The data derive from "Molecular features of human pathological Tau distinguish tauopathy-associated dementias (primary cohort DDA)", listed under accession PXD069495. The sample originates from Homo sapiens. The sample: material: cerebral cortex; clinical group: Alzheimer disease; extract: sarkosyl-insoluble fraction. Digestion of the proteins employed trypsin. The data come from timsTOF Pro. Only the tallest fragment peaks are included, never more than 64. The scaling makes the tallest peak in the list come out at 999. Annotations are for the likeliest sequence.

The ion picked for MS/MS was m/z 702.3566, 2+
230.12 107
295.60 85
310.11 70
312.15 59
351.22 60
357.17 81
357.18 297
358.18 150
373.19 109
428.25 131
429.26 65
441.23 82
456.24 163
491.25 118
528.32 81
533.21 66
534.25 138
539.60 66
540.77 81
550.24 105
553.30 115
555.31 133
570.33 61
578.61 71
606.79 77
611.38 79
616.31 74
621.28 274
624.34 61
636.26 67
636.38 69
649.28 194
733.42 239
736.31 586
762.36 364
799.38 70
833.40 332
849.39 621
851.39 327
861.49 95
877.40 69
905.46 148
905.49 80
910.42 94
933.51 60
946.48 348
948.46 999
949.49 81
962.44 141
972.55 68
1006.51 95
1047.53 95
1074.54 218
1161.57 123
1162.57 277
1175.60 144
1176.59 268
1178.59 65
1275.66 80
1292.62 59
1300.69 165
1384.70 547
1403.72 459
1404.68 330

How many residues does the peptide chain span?
Number of residues: 12.

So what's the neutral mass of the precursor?
Multiplying (m/z − 1.00728) by 2 gives a neutral mass of 1402.699 Da.

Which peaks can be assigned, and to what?
550.24: y4, 621.28: y5 +A, 736.31: y6 +D, 849.39: y7 +L, 948.46: y8 +V, 1047.53: y9 +V, 1161.57: y10 +N, 357.18: b3 +IEN, 456.24: b4 +V, 555.31: b5 +V, 533.21: y4-NH3, 428.25: a4

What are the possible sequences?
1. IENVVLDANC(pam)SR [0.99]

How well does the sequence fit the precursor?
By calculation the m/z is 702.3510, which means an error of +8.0 ppm.